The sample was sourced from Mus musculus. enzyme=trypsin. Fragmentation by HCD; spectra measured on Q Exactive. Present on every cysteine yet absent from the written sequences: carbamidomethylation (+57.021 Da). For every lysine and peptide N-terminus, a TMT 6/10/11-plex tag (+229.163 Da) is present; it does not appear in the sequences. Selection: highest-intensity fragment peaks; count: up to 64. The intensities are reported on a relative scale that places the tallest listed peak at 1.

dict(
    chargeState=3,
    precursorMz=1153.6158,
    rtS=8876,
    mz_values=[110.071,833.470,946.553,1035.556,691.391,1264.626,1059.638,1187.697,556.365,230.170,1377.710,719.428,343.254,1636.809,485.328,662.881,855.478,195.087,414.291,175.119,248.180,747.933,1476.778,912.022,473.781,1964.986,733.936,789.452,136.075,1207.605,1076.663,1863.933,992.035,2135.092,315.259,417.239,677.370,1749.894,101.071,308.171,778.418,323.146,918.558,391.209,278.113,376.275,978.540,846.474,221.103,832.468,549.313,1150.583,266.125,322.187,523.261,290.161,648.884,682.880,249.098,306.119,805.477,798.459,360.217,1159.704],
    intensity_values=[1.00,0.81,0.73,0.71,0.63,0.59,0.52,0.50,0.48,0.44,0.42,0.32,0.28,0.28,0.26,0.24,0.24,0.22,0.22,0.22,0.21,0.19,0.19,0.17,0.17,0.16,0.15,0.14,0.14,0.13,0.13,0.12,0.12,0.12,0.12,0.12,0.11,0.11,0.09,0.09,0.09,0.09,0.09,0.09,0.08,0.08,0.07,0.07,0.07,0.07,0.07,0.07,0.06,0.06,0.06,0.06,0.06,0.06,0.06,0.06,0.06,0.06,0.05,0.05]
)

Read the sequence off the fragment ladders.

The precursor m/z of 1153.6158 at charge 3+ translates to a neutral mass of 3457.826 Da.

y fragments, read from the C-terminus, starting with one water and one proton (19.018):
y1 175.119: +156.101 = R
y2 322.187: +147.068 = F
y4 549.313: +227.126 = a gap that may be A + R, or L/I + N, or Q + V (this step gives no order)
y 677.370: +128.057 = a gap that may be Q, or A + G (this step gives no order)
y 778.418: +101.048 = T
y 978.540: +200.122 = a gap that may be L/I + S, or T + V (this step gives no order)
y 1035.556: +57.016 = G
y 1150.583: +115.027 = D
y 1207.605: +57.022 = G
y 1264.626: +57.021 = G
y 1377.710: +113.084 = L/I
y 1476.778: +99.068 = V
y 1636.809: +160.031 = C(+57.02)
y 1749.894: +113.085 = L/I
y 1863.933: +114.039 = N
y 1964.986: +101.053 = T
y 2135.092: +170.106 = a gap that may be A + V, or G + L/I (this step gives no order)
Mass difference, last y ion to MH+: 1323.74 = a gap (residues unknown)

Start at 1.007 (a proton) and follow the b series from the N-terminus:
b1 343.254: +342.247 = L/I with the terminal +229.16
b2 414.291: +71.037 = A
b3 485.328: +71.037 = A
b4 556.365: +71.037 = A
b5 719.428: +163.063 = Y
b6 833.470: +114.042 = N
b7 946.553: +113.083 = L/I
b8 1059.638: +113.085 = L/I
b9 1187.697: +128.059 = Q

Joining the ladders at b 1187.697 and y 2135.092: 137.05 = H

So far the sequence reads LAAAYNLLQH[gap 170.106]TNLCVLGGDG[gap 200.122]T[gap 128.057][gap 227.126]FR, with masses in place of the unread parts. Mass does not tell L from I, so L stands for either.

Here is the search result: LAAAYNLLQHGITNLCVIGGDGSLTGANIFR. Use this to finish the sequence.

170.106 Da is GI, whose residues add up to 170.106.
200.122 Da is SL, whose residues add up to 200.116.
128.057 Da is GA, whose residues add up to 128.059.
227.126 Da is NI, whose residues add up to 227.127.
Its calculated mass is 3457.834 Da, and the precursor gives 3457.826.

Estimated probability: 0.99
Peak annotations: 110.07 is immonium H, 833.47 is b6+, 946.55 is b7+, 1035.56 is y10+, 691.39 is b11++, 1264.63 is y13+, 1059.64 is b8+, 1187.70 is b9+, 556.37 is b4+, 230.17 is tag ion, 1377.71 is y14+, 719.43 is b5+, 343.25 is b1+, 1636.81 is y16+, 485.33 is b3+, 662.88 is b10++, 855.48 is b14++, 195.09 is HG internal, 414.29 is b2+, 175.12 is y1+, 747.93 is b12++, 1476.78 is y15+, 912.02 is b15++, 1964.99 is y19+, 789.45 is b13-H2O++, 136.08 is immonium Y, 1207.61 is y12+, 1863.93 is y18+, 992.04 is b16++, 2135.09 is y21+, 315.26 is a1+, 677.37 is y6+, 1749.89 is y17+, 101.07 is immonium Q, 308.17 is HGI internal, 778.42 is y7+, 323.15 is QHG internal, 918.56 is a7+, 278.11 is YN internal, 978.54 is y9+, 846.47 is b14-H2O++, 549.31 is y4+, 1150.58 is y11+, 266.13 is QH internal, 322.19 is y2+, 682.88 is b11-NH3++, 805.48 is a6+, 798.46 is b13++, 1159.70 is a9+